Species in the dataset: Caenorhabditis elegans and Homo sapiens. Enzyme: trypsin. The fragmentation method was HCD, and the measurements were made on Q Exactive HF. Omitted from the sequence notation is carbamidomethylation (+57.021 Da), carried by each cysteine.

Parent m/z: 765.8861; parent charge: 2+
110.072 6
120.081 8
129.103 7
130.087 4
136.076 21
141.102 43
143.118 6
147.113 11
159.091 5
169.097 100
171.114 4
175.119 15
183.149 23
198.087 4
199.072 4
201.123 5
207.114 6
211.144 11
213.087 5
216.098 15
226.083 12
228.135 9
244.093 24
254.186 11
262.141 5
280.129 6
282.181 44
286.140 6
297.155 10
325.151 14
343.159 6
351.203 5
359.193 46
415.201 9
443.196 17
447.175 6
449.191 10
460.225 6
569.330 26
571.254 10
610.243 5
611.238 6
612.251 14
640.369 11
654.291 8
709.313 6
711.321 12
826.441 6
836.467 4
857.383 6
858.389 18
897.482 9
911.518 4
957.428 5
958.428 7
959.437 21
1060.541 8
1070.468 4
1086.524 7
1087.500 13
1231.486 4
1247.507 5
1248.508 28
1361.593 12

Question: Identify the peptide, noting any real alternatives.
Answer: ENVQYAWAPLPDK
Chance of being right: 0.99

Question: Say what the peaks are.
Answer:
129.103 y1-H2O
130.087 y1-NH3
136.076 imm. Y
147.113 y1
159.091 imm. W
216.098 a2
226.083 b2-H2O
244.093 b2
262.141 y2
282.181 internal APL
325.151 b3-H2O
343.159 b3
359.193 y3
569.330 y5
640.369 y6
826.441 y7
897.482 y8
1060.541 y9